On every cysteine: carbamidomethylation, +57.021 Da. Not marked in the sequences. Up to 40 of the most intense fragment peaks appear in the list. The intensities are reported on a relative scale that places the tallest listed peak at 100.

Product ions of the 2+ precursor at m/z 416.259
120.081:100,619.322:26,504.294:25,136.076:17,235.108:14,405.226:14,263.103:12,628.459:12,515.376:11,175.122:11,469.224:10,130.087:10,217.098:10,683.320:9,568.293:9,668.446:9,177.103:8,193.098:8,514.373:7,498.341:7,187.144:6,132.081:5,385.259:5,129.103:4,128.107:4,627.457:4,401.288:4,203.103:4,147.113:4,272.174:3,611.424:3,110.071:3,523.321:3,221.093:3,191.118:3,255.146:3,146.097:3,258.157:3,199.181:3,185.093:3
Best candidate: YGLLLPR (99%)
Modifications: none
Calculated mass: 830.5014 Da
Matched intensity: 17%
Cleavages seen: 6 of 6
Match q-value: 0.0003
Protein: Large subunit GTPase 1 homolog (101742911, A0A8R1WPF4)
Protein positions: 473-479
Protein's organism: Bombyx mori
Neutral mass: 830.503 Da
Residues whose order the peaks leave open: none
Ions assigned:
ion	m/z
immonium Y	136.08
y1	175.12
a2	193.10
b2	221.09
y2-NH3	255.15
y2	272.17
y3	385.26
y4	498.34
y5	611.42
y6	668.45

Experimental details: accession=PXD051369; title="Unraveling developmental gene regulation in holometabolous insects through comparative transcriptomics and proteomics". The sample was prepared from Bombyx mori. Experimental condition: material: whole animal; time: pupa, day 3 post-pupation; stage: pupa. Digest: trypsin. Which instrument and fragmentation? Orbitrap Exploris 480 and HCD.